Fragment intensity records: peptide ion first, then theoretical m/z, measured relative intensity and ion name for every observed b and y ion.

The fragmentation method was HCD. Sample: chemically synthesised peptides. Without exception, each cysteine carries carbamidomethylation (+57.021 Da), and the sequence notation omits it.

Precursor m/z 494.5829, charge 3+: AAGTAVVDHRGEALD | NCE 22
BEGIN PEAKS
134.045(65) "y1"
143.081(178) "b2"
200.103(20) "b3"
247.129(8) "y2"
301.151(18) "b4"
399.199(8) "y7++"
506.246(10) "y9++"
555.781(29) "y10++"
582.791(12) "b12++"
591.299(82) "y11++"
618.310(42) "b13++"
641.823(58) "y12++"
670.334(999) "y13++"
674.852(60) "b14++"
705.852(201) "y14++"
797.390(6) "y7"
912.417(13) "y8"
1011.485(10) "y9"
END PEAKS

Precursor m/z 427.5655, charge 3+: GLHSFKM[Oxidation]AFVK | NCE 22
BEGIN PEAKS
147.113(201) "y1"
171.113(141) "b2"
246.181(46) "y2"
306.165(80) "y5++"
308.172(194) "b3"
335.687(125) "b6++"
370.212(72) "y6++"
393.250(69) "y3"
395.204(75) "b4"
409.205(82) "b7++"
443.746(39) "y7++"
444.723(100) "b8++"
464.287(228) "y4"
487.262(542) "y8++"
518.258(207) "b9++"
542.272(73) "b5"
555.792(999) "y9++"
567.792(200) "b10++"
611.322(205) "y5"
612.334(65) "y10++"
670.367(115) "b6"
739.417(23) "y6"
886.486(20) "y7"
888.440(19) "b8"
1035.508(19) "b9"
END PEAKS

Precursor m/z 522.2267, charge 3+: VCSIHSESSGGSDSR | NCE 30
BEGIN PEAKS
175.119(158) "y1"
260.106(180) "b2"
262.151(408) "y2"
333.146(74) "y7++"
407.182(104) "b7++"
464.210(143) "y4"
521.231(204) "y5"
553.229(410) "y11++"
578.253(304) "y6"
653.287(714) "y13++"
665.285(236) "y7"
733.302(999) "y14++"
752.317(198) "y8"
968.392(260) "y10"
END PEAKS